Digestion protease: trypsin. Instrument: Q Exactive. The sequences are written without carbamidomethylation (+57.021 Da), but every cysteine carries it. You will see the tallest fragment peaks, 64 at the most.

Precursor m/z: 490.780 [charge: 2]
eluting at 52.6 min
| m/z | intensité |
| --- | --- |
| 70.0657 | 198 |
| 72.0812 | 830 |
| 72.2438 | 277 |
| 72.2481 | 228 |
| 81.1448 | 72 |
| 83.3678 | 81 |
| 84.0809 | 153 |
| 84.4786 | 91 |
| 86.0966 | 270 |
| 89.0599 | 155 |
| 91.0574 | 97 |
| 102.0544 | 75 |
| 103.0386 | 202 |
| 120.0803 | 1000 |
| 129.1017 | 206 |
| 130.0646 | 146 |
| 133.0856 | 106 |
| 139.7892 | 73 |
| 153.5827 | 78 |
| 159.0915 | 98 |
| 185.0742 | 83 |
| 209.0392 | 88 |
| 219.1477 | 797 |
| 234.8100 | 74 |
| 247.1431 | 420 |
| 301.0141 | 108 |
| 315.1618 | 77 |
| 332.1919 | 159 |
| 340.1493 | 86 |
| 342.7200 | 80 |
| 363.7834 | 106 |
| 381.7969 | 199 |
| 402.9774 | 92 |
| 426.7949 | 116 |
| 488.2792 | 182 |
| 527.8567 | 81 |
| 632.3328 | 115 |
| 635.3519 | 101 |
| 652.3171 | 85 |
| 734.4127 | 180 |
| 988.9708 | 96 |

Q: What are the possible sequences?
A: VFVFGVNAK
Confidence: 0.99

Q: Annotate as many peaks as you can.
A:
ion	m/z
Imm-V	72.0812
Imm-K-17	84.0809
Imm-F	120.0803
y1-18	129.1017
a2	219.1477
b2	247.1431
y3-17	315.1618
y3	332.1919
y5	488.2792
y6	635.3519
y7	734.4127